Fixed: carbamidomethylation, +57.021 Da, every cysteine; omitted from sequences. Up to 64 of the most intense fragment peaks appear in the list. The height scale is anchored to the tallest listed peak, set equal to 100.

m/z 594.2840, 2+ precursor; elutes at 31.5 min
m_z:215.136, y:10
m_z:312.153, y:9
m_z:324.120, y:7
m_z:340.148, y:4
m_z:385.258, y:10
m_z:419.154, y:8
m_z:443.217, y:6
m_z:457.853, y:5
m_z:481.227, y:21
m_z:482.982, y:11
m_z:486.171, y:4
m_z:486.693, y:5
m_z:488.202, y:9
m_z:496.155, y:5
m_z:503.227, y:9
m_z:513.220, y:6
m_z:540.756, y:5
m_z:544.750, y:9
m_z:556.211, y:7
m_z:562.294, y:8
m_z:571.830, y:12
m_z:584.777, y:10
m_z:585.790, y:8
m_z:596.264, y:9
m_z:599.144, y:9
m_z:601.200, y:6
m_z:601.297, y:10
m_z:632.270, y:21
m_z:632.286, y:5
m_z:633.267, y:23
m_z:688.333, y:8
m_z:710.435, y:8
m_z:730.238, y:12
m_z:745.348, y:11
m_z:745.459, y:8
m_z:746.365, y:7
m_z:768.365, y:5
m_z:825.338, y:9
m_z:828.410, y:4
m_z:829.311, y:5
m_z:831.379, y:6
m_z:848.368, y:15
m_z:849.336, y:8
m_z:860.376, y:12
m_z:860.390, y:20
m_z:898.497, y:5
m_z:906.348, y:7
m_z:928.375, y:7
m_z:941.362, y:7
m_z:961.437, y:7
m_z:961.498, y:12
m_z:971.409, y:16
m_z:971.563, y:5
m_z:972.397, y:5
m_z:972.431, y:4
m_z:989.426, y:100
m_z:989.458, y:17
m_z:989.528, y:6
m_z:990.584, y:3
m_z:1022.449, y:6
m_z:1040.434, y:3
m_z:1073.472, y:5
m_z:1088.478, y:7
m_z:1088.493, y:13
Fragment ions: y3 +Y(+79.97)LK 503.23, y4 +E 632.27, y5 +I 745.35, y6 +D 860.38, y7 +E 989.43, y8 +V 1088.49, y8^2 544.75, b4 443.22, b7 +IEY(+79.97) 928.38, y7-H2O 971.41, y7-NH3 972.40
Interpretation: VVEDIEY(+79.97)LK
Reliability: 0.99
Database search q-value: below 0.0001 | Protein: NADH dehydrogenase [ubiquinone] 1 alpha subcomplex subunit 10, mitochondrial (NDUFA10, O95299) | Residues: 269-277 | Species: Homo sapiens | Neutral mass: 1186.553 Da | Order not shown by the fragments: L8-K9

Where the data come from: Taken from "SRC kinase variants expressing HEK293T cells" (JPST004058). Species of origin: Homo sapiens. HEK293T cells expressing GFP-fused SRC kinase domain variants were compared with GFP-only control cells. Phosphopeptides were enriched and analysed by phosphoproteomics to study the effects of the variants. Sample details: strain: HEK293T; material: cell lysate; extract: TiO2 phosphopeptide enrichment. The digesting enzyme was trypsin.